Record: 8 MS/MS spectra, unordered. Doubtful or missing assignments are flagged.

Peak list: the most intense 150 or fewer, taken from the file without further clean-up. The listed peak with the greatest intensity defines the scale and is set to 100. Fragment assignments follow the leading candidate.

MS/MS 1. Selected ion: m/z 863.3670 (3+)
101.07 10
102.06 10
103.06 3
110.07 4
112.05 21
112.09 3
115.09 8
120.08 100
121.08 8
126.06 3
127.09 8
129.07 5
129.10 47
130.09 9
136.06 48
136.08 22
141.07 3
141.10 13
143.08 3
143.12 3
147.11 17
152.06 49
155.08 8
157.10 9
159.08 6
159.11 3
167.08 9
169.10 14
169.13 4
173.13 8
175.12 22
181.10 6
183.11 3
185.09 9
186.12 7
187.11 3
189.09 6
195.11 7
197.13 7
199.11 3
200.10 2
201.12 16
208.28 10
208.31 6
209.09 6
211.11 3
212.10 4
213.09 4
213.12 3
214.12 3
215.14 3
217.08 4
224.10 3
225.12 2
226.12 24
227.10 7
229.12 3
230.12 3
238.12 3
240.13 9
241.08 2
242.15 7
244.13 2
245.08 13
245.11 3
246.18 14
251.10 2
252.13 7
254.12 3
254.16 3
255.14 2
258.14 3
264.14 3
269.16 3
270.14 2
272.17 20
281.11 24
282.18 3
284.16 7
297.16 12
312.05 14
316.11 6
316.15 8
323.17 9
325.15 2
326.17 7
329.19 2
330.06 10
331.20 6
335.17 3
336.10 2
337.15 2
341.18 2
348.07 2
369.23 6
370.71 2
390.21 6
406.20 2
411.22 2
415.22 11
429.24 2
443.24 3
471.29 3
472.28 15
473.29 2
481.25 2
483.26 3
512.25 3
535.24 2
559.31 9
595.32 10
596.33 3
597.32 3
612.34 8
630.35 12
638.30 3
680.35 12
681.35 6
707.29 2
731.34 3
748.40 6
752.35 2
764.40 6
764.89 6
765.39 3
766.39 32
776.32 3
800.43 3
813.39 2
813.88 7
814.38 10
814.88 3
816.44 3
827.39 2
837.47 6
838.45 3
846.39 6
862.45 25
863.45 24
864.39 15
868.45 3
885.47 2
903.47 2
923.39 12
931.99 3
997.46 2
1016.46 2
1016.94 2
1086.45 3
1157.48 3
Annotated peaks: 147.11 (y1 +K), 246.18 (y2 +V), 472.28 (y4 +PE), 559.31 (y5 +S), 630.35 (y6 +A), 816.44 (y8 +SV), 157.10 (b2 +GV), 244.13 (b3 +S), 130.09 (y1-NH3), 612.34 (y6-H2O), 885.47 (y9-H3PO4), 443.24 (y9-H3PO4^2), 226.12 (b3-H2O), 297.16 (b4-H2O), 481.25 (b6-H2O), 827.39 (b10-H2O), 129.10 (a2), 102.06 (imm. E), 473.29 (y4+i)
Proposed peptides:
1) GVSAPSSTTGVDADDDES[Phospho]SVASPEVK isolated at M+1	50%
2) GVSAPSSTTGVDADDDESS[Phospho]VASPEVK isolated at M+1	20%
3) GVS[Phospho]APSSTTGVDADDDESSVASPEVK isolated at M+1	5%
4) GVSAPSS[Phospho]TTGVDADDDESSVASPEVK isolated at M+1	5%
5) something unlisted	20%
Positional isomers that this scan does not fully resolve.
Measured neutral mass: 2587.079 Da (M+1 peak)

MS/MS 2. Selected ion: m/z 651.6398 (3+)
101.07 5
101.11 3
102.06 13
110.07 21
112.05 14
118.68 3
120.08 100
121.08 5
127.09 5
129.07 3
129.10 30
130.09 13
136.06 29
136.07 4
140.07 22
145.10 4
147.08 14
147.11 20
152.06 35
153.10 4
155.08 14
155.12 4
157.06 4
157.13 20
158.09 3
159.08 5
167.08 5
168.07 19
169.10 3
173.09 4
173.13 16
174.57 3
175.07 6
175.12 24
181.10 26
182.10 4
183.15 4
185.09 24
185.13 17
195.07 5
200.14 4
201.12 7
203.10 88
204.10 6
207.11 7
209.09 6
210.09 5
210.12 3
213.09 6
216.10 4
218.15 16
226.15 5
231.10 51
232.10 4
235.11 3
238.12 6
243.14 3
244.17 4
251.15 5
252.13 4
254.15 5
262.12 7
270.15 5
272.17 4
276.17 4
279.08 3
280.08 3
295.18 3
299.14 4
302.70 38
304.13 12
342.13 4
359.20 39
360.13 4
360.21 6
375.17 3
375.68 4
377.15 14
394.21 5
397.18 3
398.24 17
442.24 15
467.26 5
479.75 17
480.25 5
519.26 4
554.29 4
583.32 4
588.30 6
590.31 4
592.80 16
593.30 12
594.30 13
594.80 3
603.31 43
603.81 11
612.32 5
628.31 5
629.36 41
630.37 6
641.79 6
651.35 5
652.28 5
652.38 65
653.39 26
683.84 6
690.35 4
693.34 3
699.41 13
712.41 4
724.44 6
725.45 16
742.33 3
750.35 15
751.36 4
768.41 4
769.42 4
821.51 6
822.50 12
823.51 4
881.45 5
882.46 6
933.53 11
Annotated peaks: 147.11 (y1 +K), 218.15 (y2 +A), 629.36 (y7), 231.10 (b2 +TE), 129.10 (y1-H2O), 130.09 (y1-NH3), 200.14 (y2-H2O), 201.12 (y2-NH3), 712.41 (y8-H3PO4), 397.18 (y8-NH3^2), 213.09 (b2-H2O), 342.13 (b3-H2O), 203.10 (a2), 299.14 (int(PGGS)), 102.06 (imm. E), 110.07 (imm. H), 204.10 (a2+i), 232.10 (b2+i), 630.37 (y7+i)
Proposed peptides:
1) TEETATSAHLTT[Phospho]PGGSLAK isolated at M+1	25%
2) TEET[Phospho]ATSAHLTTPGGSLAK isolated at M+1	5%
3) TEETATSAHLT[Phospho]TPGGSLAK isolated at M+1	5%
4) something unlisted	65%
Positional isomers that this scan does not fully resolve.
Measured neutral mass: 1951.898 Da (M+1 peak)

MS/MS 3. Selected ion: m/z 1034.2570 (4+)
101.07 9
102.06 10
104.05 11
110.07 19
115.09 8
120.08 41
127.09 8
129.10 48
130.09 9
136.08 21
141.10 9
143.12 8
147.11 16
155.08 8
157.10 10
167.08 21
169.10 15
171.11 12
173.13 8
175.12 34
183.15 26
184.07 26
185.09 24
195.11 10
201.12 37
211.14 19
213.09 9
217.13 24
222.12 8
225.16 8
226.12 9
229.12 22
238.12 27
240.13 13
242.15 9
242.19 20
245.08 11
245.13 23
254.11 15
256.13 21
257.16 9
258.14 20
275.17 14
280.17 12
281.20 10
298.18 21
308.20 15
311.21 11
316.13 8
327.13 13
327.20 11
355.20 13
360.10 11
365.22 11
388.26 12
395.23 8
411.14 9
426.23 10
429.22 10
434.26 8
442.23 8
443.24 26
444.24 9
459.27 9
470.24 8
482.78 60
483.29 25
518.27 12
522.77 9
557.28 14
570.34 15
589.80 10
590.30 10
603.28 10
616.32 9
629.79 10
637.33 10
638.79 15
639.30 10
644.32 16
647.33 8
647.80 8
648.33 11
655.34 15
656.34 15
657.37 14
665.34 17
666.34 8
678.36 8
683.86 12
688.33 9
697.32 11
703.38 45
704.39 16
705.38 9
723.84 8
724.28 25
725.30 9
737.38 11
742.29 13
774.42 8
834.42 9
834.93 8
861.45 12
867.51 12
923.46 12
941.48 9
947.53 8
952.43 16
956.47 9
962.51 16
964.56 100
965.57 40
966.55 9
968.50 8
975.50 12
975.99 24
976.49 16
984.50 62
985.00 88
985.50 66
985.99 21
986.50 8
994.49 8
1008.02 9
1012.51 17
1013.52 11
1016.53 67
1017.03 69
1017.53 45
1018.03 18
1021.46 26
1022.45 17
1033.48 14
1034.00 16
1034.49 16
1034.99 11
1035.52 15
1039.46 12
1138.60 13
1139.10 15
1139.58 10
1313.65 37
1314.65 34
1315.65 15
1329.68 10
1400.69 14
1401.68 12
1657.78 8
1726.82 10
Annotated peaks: 147.11 (y1 +K), 275.17 (y2 +Q), 388.26 (y3 +L), 703.38 (y6 +PSM), 774.42 (y7 +A), 861.45 (y8 +S), 962.51 (y9 +T), 737.38 (y14^2), 834.42 (y16^2 +PP), 1016.53 (y20^2), 1138.60 (y22^2 +PF), 411.14 (b3 +SRS[Phospho]), 742.29 (b6 +PSF), 952.43 (b8 +PL), 1039.46 (b9 +S), 647.80 (b12^2 +PSA), 697.32 (b13^2 +V), 129.10 (y1-H2O), 130.09 (y1-NH3), 257.16 (y2-H2O), 258.14 (y2-NH3), 616.32 (y12-H2O^2), 1008.02 (y20-NH3^2), 644.32 (b6-H3PO4), 724.28 (b6-H2O), 941.48 (b9-H3PO4), 1021.46 (b9-H2O), 603.28 (b11-H2O^2), 638.79 (b12-H2O^2), 648.33 (b13-H3PO4^2), 688.33 (b13-H2O^2), 683.86 (b14-H3PO4^2), 723.84 (b14-H2O^2), 238.12 (int(PSA-H2O)), 242.15 (int(AVA)), 256.13 (int(PSA)), 280.17 (int(PLS-H2O)), 298.18 (int(PLS)), 308.20 (int(PPL)), 316.13 (int(PSM)), 365.22 (int(PPLG)), 395.23 (int(PLSP)), 426.23 (int(PSAVA)), 429.22 (int(PSFP)), 101.07 (imm. Q), 104.05 (imm. M), 110.07 (imm. H), 120.08 (imm. F), 704.39 (y6+i), 834.93 (y16^2+i), 1017.03 (y20^2+i), 1017.53 (y20^2+2i), 1018.03 (y20^2+3i), 1022.45 (b9-H2O+i), 1139.10 (y22^2+i)
Proposed peptides:
1) SRS[Phospho]PSFPLSPSAVAMSSSPFPPLGPPSHSSITSAPSMLQK isolated at M+2	55%
2) S[Phospho]RSPSFPLSPSAVAMSSSPFPPLGPPSHSSITSAPSMLQK isolated at M+2	30%
Positional isomers that this scan does not fully resolve.
From protein: histidine kinase (NCU02057, V5IQ32)
Measured neutral mass: 4132.999 Da (M+2 peak)

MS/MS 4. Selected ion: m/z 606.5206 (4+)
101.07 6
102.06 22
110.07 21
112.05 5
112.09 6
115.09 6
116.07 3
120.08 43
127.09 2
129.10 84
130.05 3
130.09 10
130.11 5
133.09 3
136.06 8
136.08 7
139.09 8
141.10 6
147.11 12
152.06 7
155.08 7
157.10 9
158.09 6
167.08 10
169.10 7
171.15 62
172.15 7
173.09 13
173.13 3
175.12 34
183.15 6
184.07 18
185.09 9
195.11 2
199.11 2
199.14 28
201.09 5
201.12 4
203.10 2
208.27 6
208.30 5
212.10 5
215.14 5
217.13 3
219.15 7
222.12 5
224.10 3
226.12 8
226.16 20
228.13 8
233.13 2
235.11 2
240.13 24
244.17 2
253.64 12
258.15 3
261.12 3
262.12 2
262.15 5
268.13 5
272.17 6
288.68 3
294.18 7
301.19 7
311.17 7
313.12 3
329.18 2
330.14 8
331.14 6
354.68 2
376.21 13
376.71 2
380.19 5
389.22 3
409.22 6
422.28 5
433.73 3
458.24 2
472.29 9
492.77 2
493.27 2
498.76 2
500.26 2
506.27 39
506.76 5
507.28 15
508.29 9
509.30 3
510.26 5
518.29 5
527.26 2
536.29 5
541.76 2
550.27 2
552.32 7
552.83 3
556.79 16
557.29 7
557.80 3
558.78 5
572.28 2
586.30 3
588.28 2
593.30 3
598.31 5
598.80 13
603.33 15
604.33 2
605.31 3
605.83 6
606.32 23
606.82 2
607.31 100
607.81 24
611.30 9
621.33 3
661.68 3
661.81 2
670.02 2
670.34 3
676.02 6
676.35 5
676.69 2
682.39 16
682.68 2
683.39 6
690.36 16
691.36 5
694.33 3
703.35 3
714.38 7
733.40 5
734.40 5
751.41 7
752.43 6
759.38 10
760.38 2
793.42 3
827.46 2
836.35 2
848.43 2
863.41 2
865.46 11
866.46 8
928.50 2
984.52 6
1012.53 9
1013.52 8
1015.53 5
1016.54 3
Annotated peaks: 175.12 (y1 +R), 262.15 (y2 +S), 409.22 (y3 +F), 506.27 (y4 +P), 253.64 (y4^2), 593.30 (y5 +S), 690.36 (y6 +P), 541.76 (y9^2 +PKS[Phospho]), 258.15 (b2 +EK), 329.18 (b3 +A), 158.09 (y1-NH3), 759.38 (y7-H3PO4), 380.19 (y7-H3PO4^2), 984.52 (y9-H3PO4), 492.77 (y9-H3PO4^2), 621.33 (y11-H3PO4^2), 661.81 (y11-NH3^2), 240.13 (b2-H2O), 311.17 (b3-H2O), 102.06 (a1), 301.19 (a3), 112.09 (imm. R-NH3), 120.08 (imm. F), 507.28 (y4+i), 508.29 (y4+2i), 691.36 (y6+i), 760.38 (y7-H3PO4+i)
Proposed peptides:
1) EKATS[Phospho]DEEIEKPKS[Phospho]PSPFSR isolated at M+1	60%
2) EKAT[Phospho]SDEEIEKPKS[Phospho]PSPFSR isolated at M+1	35%
Positional isomers that this scan does not fully resolve.
From protein: PH domain-containing protein (NCU00935, Q7SFB2)
Measured neutral mass: 2422.053 Da (M+1 peak)

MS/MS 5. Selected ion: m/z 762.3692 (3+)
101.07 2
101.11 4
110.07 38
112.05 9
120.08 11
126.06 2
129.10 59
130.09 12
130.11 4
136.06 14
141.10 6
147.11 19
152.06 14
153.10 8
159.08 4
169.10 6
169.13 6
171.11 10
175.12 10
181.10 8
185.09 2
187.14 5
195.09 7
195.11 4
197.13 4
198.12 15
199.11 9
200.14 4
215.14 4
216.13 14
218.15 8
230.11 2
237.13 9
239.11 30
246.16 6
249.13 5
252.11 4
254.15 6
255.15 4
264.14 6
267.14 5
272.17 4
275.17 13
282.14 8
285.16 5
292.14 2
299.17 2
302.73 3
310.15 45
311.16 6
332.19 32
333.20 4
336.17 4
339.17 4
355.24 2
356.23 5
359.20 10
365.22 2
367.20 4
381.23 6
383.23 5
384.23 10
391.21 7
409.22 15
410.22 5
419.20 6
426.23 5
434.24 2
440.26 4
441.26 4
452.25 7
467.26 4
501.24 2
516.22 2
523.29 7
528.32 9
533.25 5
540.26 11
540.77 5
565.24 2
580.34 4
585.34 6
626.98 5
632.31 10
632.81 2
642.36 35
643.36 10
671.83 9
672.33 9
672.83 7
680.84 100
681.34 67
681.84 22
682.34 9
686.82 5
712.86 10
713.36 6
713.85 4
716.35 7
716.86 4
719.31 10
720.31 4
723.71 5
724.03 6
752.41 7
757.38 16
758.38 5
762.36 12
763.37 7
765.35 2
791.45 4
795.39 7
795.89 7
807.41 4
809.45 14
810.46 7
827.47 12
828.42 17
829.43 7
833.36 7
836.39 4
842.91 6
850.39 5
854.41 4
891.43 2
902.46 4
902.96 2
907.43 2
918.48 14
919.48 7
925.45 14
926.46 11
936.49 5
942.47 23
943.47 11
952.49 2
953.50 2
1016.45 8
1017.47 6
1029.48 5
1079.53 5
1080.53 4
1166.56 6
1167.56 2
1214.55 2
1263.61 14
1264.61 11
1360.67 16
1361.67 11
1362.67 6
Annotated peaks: 147.11 (y1 +K), 218.15 (y2 +A), 275.17 (y3 +G), 332.19 (y4 +G), 528.32 (y6 +PV), 585.34 (y7 +G), 642.36 (y8 +G), 757.38 (y9 +N[Deamidated]), 828.42 (y10 +A), 942.47 (y11 +N), 1079.53 (y12 +H), 540.26 (y12^2), 1166.56 (y13 +S), 1263.61 (y14 +P), 632.31 (y14^2), 1360.67 (y15 +P), 680.84 (y15^2), 716.35 (y16^2 +A), 216.13 (b2 +KS), 854.41 (b8), 925.45 (b9 +A), 129.10 (y1-H2O), 130.09 (y1-NH3), 200.14 (y2-H2O), 671.83 (y15-H2O^2), 198.12 (b2-H2O), 199.11 (b2-NH3), 285.16 (b3-H2O), 384.23 (b4-H2O), 765.35 (b7-H2O), 836.39 (b8-H2O), 827.47 (b9-H3PO4), 907.43 (b9-H2O), 101.11 (a1), 141.10 (int(AP-CO)), 169.10 (int(AP)), 169.13 (int(PV-CO)), 185.09 (int(PS)), 187.14 (int(TI-CO)), 195.11 (int(PP)), 197.13 (int(PV)), 215.14 (int(TI)), 252.11 (int(HN)), 254.15 (int(GPV)), 264.14 (int(PPS-H2O)), 282.14 (int(PPS)), 419.20 (int(PPSH)), 533.25 (int(PPSHN)), 110.07 (imm. H), 130.11 (y1-H2O+i), 333.20 (y4+i), 540.77 (y12^2+i), 632.81 (y14^2+i), 643.36 (y8+i), 672.33 (y15-H2O^2+i), 672.83 (y15-H2O^2+2i), 681.34 (y15^2+i), 681.84 (y15^2+2i), 682.34 (y15^2+3i), 716.86 (y16^2+i), 758.38 (y9+i), 829.43 (y10+i), 943.47 (y11+i), 1080.53 (y12+i), 1167.56 (y13+i), 1264.61 (y14+i), 1361.67 (y15+i), 1362.67 (y15+2i)
Proposed peptides:
1) KSSVTIS[Phospho]AAPPSHNAN[Deamidated]GGPVGGAK	90%
Modifications: phosphorylation on S7 and deamidation on N16
Formula: C93H154N29O36P
From protein: MIF4G domain-containing protein (NCU07868, U9WGE0)
Measured neutral mass: 2284.086 Da

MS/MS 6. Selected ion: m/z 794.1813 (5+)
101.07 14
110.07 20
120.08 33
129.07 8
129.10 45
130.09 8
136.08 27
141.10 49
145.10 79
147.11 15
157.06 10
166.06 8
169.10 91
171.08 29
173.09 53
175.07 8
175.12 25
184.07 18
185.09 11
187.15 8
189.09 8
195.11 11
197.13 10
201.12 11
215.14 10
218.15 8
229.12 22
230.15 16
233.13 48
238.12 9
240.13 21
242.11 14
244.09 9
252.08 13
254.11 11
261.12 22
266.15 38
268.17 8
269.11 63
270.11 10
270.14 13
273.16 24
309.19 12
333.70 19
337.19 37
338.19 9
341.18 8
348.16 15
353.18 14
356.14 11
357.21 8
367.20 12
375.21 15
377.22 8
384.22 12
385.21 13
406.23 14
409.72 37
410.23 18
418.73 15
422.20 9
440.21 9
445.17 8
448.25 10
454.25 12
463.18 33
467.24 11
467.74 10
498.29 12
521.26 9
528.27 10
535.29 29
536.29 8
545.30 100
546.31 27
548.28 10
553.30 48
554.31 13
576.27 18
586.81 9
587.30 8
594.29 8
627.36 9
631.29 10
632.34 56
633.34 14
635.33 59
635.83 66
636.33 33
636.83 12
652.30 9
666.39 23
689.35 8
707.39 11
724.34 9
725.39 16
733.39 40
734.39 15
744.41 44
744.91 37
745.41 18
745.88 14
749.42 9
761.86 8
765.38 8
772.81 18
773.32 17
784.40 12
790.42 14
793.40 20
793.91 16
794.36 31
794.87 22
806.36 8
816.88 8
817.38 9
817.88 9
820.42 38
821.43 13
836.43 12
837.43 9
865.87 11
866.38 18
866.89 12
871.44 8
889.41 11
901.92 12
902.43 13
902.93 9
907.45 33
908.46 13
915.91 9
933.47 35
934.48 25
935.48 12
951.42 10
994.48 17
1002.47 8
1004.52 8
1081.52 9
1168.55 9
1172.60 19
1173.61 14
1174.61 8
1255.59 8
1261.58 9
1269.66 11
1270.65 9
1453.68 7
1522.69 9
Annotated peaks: 175.12 (y1 +R), 377.22 (y3 +TT), 448.25 (y4 +A), 545.30 (y5 +P), 273.16 (y5^2), 632.34 (y6 +S), 733.39 (y7 +T), 367.20 (y7^2), 820.42 (y8 +S), 907.45 (y9 +S), 994.48 (y10 +S), 1081.52 (y11 +S), 1168.55 (y12 +S), 1255.59 (y13 +S), 1453.68 (y15 +PT), 1261.58 (y24^2), 173.09 (b2 +TA), 270.14 (b3 +P), 341.18 (b4 +A), 725.39 (b8), 576.27 (y12-NH3^2), 1522.69 (y16-H3PO4), 761.86 (y16-H3PO4^2), 866.38 (y17-NH3^2), 594.29 (b7-H2O), 145.10 (a2), 240.13 (int(APA)), 266.15 (int(PAP)), 337.19 (int(APAP)), 348.16 (int(PYS)), 353.18 (int(PAPS)), 385.21 (int(PSSI)), 440.21 (int(PAPSS)), 463.18 (int(PYSD)), 498.29 (int(PSSII)), 553.30 (int(PAPSSI)), 136.08 (imm. Y), 338.19 (int(APAP)+i), 546.31 (y5+i), 554.31 (int(PAPSSI)+i), 633.34 (y6+i), 734.39 (y7+i), 821.43 (y8+i), 866.89 (y17-NH3^2+i), 908.46 (y9+i)
Proposed peptides:
1) TAPAPSSIITSAPYSDLTETLTKS[Phospho]PTSSSSSSTSPATTR isolated at M+1	45%
2) TAPAPSSIITSAPYSDLTETLTKSPTS[Phospho]SSSSSTSPATTR isolated at M+1	10%
3) TAPAPSSIITS[Phospho]APYSDLTETLTKSPTSSSSSSTSPATTR isolated at M+1	5%
4) TAPAPSSIITSAPYSDLTETLTKSPT[Phospho]SSSSSSTSPATTR isolated at M+1	5%
5) something unlisted	35%
Positional isomers that this scan does not fully resolve.
Measured neutral mass: 3965.870 Da (M+1 peak)

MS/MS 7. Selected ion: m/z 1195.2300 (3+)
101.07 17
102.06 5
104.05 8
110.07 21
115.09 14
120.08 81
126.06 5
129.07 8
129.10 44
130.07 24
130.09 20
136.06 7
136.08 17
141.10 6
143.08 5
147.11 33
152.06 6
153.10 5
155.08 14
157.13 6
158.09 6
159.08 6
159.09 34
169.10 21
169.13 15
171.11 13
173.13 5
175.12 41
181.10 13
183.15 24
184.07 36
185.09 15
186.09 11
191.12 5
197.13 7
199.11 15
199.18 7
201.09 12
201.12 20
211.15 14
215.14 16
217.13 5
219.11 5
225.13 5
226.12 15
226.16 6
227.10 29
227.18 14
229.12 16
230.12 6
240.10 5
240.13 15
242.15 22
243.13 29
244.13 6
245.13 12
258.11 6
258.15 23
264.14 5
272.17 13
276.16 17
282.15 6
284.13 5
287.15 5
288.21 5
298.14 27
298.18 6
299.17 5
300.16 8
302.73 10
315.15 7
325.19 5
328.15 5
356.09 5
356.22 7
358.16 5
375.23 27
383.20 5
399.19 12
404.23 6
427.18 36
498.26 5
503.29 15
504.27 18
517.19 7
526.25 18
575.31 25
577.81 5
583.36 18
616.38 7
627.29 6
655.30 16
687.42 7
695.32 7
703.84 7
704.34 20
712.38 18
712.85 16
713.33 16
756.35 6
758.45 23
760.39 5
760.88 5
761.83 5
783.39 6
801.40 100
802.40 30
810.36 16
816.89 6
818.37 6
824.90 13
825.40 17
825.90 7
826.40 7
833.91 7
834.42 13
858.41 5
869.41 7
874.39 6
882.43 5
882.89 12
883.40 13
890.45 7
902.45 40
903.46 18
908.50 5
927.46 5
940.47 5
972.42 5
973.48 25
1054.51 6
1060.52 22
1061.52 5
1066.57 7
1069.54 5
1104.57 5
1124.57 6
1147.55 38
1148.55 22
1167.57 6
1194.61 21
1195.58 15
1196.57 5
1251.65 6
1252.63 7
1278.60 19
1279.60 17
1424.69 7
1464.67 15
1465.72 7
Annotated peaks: 147.11 (y1 +K), 276.16 (y2 +E), 375.23 (y3 +V), 504.27 (y4 +E), 575.31 (y5 +A), 704.34 (y6 +E), 801.40 (y7 +P), 902.45 (y8 +T), 973.48 (y9 +A), 1060.52 (y10 +S), 1147.55 (y11 +S), 1278.60 (y12 +M), 1464.67 (y13 +W), 356.09 (b3 +S[Phospho]ST), 810.36 (b7), 761.83 (b14^2), 818.37 (b15^2 +L), 882.89 (b16^2 +E), 129.10 (y1-H2O), 130.09 (y1-NH3), 258.15 (y2-H2O), 130.07 (y2-NH3^2), 783.39 (y7-H2O), 258.11 (b3-H3PO4), 712.38 (b7-H3PO4), 908.50 (b9-H3PO4), 1124.57 (b11-H3PO4), 695.32 (b13-H2O^2), 1424.69 (b14-H3PO4), 712.85 (b14-H3PO4^2), 833.91 (b16-H3PO4^2), 874.39 (b16-NH3^2), 890.45 (b17-H3PO4^2), 298.14 (int(PEA)), 298.18 (int(PVT)), 299.17 (int(LNA)), 300.16 (int(ADL)), 328.15 (int(TPE)), 358.16 (int(DLE)), 399.19 (int(ATPE)), 427.18 (int(PEAE)), 526.25 (int(PEAEV)), 101.07 (imm. Q), 102.06 (imm. E), 104.05 (imm. M), 159.09 (imm. W), 802.40 (y7+i), 834.42 (b16-H3PO4^2+i), 883.40 (b16^2+i), 903.46 (y8+i), 1061.52 (y10+i), 1148.55 (y11+i), 1279.60 (y12+i)
Proposed peptides:
1) S[Phospho]STLNARPVTDNADLELLQWMSSATPEAEVEK isolated at M+1	40%
2) SS[Phospho]TLNARPVTDNADLELLQWMSSATPEAEVEK isolated at M+1	30%
3) SST[Phospho]LNARPVTDNADLELLQWMSSATPEAEVEK isolated at M+1	25%
Positional isomers that this scan does not fully resolve.
From protein: Autophagy-related protein 11 (apg-8, Q7S055)
Measured neutral mass: 3582.668 Da (M+1 peak)

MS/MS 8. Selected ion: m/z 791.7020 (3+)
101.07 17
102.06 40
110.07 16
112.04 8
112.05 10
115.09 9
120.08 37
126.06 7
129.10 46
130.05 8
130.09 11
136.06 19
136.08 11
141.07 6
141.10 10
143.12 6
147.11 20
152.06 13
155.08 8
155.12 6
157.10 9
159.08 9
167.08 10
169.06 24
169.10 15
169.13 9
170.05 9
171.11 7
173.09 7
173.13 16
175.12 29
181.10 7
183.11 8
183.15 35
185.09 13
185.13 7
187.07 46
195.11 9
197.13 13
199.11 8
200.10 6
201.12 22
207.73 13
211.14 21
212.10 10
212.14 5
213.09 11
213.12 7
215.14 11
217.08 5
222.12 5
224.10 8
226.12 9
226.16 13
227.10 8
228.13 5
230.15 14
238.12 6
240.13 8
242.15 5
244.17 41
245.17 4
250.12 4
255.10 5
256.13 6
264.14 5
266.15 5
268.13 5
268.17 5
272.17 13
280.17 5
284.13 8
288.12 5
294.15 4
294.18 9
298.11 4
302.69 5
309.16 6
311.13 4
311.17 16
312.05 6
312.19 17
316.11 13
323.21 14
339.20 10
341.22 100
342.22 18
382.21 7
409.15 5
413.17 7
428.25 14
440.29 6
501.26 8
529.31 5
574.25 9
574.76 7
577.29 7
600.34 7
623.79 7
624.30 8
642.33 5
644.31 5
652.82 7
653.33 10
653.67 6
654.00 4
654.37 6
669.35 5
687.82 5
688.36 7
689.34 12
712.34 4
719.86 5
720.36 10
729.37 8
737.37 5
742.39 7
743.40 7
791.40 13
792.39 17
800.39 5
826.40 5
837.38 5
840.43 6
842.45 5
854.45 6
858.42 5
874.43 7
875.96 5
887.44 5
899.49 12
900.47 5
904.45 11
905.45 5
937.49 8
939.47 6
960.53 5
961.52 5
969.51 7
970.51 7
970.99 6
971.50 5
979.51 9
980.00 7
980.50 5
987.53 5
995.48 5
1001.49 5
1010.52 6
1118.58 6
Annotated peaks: 147.11 (y1 +K), 244.17 (y2 +P), 341.22 (y3 +P), 171.11 (y3^2), 428.25 (y4 +S), 600.34 (y6 +AT), 729.37 (y7 +E), 899.49 (y9 +GL), 904.45 (y17^2), 129.10 (y1-H2O), 130.09 (y1-NH3), 226.16 (y2-H2O), 323.21 (y3-H2O), 1010.52 (y10-NH3), 960.53 (y19-H3PO4^2), 623.79 (b12-H3PO4^2), 687.82 (b13-H3PO4^2), 101.07 (imm. Q), 102.06 (imm. E), 245.17 (y2+i), 342.22 (y3+i)
Proposed peptides:
1) S[Phospho]GEPLTKVDS[Phospho]AVQGLEATSPPK isolated at M+2	60%
2) S[Phospho]GEPLT[Phospho]KVDSAVQGLEATSPPK isolated at M+2	15%
3) SGEPLT[Phospho]KVDS[Phospho]AVQGLEATSPPK isolated at M+2	10%
Positional isomers that this scan does not fully resolve.
From protein: DUF6699 domain-containing protein (NCU05498, Q7S6U1)
Measured neutral mass: 2372.084 Da (M+2 peak)

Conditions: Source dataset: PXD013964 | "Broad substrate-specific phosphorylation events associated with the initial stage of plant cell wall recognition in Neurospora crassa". Origin (species): Neurospora crassa. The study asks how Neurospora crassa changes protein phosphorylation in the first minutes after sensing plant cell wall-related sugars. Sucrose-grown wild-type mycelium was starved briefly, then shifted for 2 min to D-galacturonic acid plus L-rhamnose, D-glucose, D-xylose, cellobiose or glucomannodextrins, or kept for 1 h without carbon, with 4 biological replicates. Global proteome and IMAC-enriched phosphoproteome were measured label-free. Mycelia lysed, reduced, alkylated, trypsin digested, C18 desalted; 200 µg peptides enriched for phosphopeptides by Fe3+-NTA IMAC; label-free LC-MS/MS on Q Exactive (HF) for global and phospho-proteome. Peptides were generated by digestion with trypsin.